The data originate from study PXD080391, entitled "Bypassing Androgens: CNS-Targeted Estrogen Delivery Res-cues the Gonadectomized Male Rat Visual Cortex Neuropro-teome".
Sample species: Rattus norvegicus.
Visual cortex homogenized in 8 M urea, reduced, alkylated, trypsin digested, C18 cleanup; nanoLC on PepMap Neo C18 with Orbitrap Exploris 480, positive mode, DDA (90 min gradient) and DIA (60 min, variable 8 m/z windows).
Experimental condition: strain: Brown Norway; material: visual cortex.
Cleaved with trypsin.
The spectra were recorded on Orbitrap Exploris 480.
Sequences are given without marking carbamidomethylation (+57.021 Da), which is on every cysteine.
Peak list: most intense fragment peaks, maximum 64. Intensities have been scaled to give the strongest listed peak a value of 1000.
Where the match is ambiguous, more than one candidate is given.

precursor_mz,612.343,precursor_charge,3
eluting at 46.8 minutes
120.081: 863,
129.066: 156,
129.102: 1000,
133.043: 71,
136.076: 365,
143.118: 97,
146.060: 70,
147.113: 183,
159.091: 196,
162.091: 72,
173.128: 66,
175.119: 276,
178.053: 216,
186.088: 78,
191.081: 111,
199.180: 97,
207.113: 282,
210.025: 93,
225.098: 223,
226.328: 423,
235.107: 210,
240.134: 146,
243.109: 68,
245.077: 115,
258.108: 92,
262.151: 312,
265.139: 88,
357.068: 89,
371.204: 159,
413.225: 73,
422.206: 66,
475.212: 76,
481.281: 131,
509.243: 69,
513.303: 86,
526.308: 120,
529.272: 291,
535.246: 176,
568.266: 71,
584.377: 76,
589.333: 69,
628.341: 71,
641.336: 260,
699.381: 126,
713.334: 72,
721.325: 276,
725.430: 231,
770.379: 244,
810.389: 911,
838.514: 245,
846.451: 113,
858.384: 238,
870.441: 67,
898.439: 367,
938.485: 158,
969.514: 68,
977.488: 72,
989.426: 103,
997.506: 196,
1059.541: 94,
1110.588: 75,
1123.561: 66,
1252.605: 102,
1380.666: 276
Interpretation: RQQLDEQVLLLQHSK, 0.99
Mods: none
Chemical formula: C79H135N25O25
Theoretical neutral mass: 1834.0061 Da
Explained intensity: 28%
Bonds covered: 9 of 14
Neutral mass: 1834.007 Da
Order taken from the database: R1-Q3, L10-Q12, H13-S14
Fragment matches: 129.102 is y1-H2O; 147.113 is y1; 371.204 is y3; 413.225 is b3; 526.308 is b4; 589.333 is y10-NH3 2+; 641.336 is b5; 725.430 is y6; 770.379 is b6; 838.514 is y7; 870.441 is a7; 898.439 is b7; 969.514 is a8; 997.506 is b8; 1110.588 is b9
Probably co-isolated: DKKHEYWFAVPQER (3+, m/z 611.64): 175.119 is y1; 529.272 is y4; 628.341 is y5; 699.381 is y6; 846.451 is y7